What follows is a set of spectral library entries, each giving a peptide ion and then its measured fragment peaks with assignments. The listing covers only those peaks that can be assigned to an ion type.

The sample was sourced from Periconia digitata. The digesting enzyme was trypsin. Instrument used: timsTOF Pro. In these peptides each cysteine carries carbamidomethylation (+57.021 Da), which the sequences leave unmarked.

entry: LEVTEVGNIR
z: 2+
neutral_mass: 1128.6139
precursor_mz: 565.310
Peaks
> moz: 243.1300; abundance: 4; ion: b_2
> moz: 342.1960; abundance: 5; ion: b_3
> moz: 425.2330; abundance: 3; ion: b_4-18
> moz: 443.2540; abundance: 6; ion: b_4
> moz: 459.2630; abundance: 20; ion: y_4
> moz: 508.7680; abundance: 2; ion: y_9(2+)
> moz: 554.2780; abundance: 2; ion: b_5-18
> moz: 556.3060; abundance: 9; ion: parent-18(2+)
> moz: 558.3290; abundance: 28; ion: y_5
> moz: 572.2880; abundance: 8; ion: b_5
> moz: 669.3640; abundance: 5; ion: y_6-18
> moz: 671.3540; abundance: 3; ion: b_6
> moz: 687.3720; abundance: 42; ion: y_6
> moz: 771.3970; abundance: 3; ion: y_7-17
> moz: 788.4210; abundance: 100; ion: y_7
> moz: 887.4890; abundance: 89; ion: y_8
> moz: 998.5080; abundance: 2; ion: y_9-18
> moz: 1016.5330; abundance: 12; ion: y_9
Confidence in the match: confident, 99%

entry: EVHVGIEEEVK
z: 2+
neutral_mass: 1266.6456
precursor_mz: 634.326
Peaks
> moz: 348.1630; abundance: 3; ion: b_3-18
> moz: 366.1730; abundance: 3; ion: b_3
> moz: 447.2300; abundance: 3; ion: b_4-18
> moz: 465.2400; abundance: 4; ion: b_4
> moz: 504.2540; abundance: 2; ion: b_5-18
> moz: 569.8070; abundance: 2; ion: y_10(2+)
> moz: 625.8210; abundance: 5; ion: parent-17(2+)
> moz: 746.3870; abundance: 2; ion: y_6
> moz: 764.3890; abundance: 1; ion: b_7
> moz: 803.4080; abundance: 21; ion: y_7
> moz: 893.4340; abundance: 1; ion: b_8
> moz: 902.4780; abundance: 15; ion: y_8
> moz: 1004.4710; abundance: 1; ion: b_9-18
> moz: 1022.4760; abundance: 4; ion: b_9
> moz: 1039.5389; abundance: 26; ion: y_9
> moz: 1121.5389; abundance: 3; ion: b_10
> moz: 1267.6420; abundance: 100; ion: parent
Confidence in the match: confident, 99%

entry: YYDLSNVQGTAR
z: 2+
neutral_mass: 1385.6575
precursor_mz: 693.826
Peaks
> moz: 299.1370; abundance: 13; ion: a_2
> moz: 327.1310; abundance: 8; ion: b_2
> moz: 404.2210; abundance: 12; ion: y_4
> moz: 442.1560; abundance: 31; ion: b_3
> moz: 527.2480; abundance: 4; ion: a_4
> moz: 530.7710; abundance: 4; ion: y_10(2+)
> moz: 532.2770; abundance: 57; ion: y_5
> moz: 555.2420; abundance: 7; ion: b_4
> moz: 612.3030; abundance: 6; ion: y_11(2+)
> moz: 631.3450; abundance: 22; ion: y_6
> moz: 727.3760; abundance: 5; ion: y_7-18
> moz: 745.3930; abundance: 41; ion: y_7
> moz: 814.4000; abundance: 5; ion: y_8-18
> moz: 827.3880; abundance: 4; ion: a_7
> moz: 832.4220; abundance: 100; ion: y_8
> moz: 855.3780; abundance: 9; ion: b_7
> moz: 945.5090; abundance: 26; ion: y_9
> moz: 1042.5129; abundance: 6; ion: y_10-18
> moz: 1060.5320; abundance: 62; ion: y_10
> moz: 1223.6021; abundance: 5; ion: y_11
Confidence in the match: confident, 99%